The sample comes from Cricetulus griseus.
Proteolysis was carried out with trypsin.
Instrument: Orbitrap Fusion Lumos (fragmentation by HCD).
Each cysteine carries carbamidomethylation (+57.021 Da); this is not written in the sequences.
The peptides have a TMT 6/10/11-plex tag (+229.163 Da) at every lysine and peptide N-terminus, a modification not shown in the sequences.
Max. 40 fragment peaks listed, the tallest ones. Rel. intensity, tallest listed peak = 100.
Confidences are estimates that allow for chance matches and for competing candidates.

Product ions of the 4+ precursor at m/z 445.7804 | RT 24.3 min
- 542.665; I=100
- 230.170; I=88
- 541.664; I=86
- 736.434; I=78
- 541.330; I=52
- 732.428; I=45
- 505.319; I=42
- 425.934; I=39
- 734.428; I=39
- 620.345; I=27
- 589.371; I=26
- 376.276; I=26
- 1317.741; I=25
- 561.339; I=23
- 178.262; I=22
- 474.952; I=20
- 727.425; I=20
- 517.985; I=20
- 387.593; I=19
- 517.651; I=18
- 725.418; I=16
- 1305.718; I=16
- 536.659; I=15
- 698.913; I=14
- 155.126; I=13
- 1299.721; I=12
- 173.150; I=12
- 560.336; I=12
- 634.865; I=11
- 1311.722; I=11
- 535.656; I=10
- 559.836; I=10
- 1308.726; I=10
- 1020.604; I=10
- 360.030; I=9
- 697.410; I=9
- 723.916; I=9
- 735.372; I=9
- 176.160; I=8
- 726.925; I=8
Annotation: y1 +K 376.276; y2 +E 505.319; y3 +D 620.345; y4 +D 735.372; b4(3+) 387.593; b5(3+) +D 425.934; tag ion 230.170
Candidates:
1. TKKDDEK	98%
Modifications: only the fixed ones
Precursor mass error: +0.6 ppm
Backbone bonds with an ion: 4 of 6
Protein's organism: Cricetulus griseus
Residues the ladder does not order: T1-K3